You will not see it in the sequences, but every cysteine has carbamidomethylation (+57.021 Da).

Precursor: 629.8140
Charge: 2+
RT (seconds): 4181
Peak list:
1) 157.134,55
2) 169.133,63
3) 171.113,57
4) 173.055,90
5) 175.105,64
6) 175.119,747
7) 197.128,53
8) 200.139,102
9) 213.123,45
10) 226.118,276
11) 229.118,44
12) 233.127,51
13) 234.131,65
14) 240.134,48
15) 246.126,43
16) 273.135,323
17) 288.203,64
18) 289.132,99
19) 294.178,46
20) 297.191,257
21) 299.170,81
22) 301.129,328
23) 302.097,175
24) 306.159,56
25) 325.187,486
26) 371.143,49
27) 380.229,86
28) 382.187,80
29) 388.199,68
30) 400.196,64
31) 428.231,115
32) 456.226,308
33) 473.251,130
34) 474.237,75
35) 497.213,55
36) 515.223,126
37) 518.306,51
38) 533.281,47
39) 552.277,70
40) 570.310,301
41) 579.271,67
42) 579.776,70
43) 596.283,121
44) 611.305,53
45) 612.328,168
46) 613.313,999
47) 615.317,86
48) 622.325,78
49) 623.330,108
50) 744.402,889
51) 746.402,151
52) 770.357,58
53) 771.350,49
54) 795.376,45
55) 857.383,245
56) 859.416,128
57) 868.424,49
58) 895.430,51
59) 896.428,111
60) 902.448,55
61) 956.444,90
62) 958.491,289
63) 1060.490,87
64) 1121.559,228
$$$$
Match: HYVDPEFVPR [99%]
Explained intensity: 34%
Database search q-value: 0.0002
Taxon: Aquifex aeolicus
Observed mass: 1257.613 Da
Cleavage: one end was not made by the enzyme
Residues whose order the peaks leave open: P5-E6, F7-P9
Labelled peaks:
y(1) 175.119
a(2) 273.135
b(2) 301.129
b(3)-H2O 382.187
b(3) 400.196
b(4)-H2O 497.213
b(4) 515.223
y(4) 518.306
y(9)-H2O++ 552.277
y(6) 744.402
y(8) 958.491
y(9) 1121.559

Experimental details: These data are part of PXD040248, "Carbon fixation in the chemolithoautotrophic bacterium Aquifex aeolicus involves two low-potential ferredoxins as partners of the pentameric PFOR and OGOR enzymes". The sample was taken from Aquifex aeolicus. Recorded for this sample: strain: VF5; material: cells; medium: SME mineral medium with thiosulfate under H2/CO2; time: late exponential phase; extract: total protein extract (5% SDS), S-Trap digestion. The protease here was trypsin. Peptides were fragmented with HCD and the spectra were recorded on Q Exactive.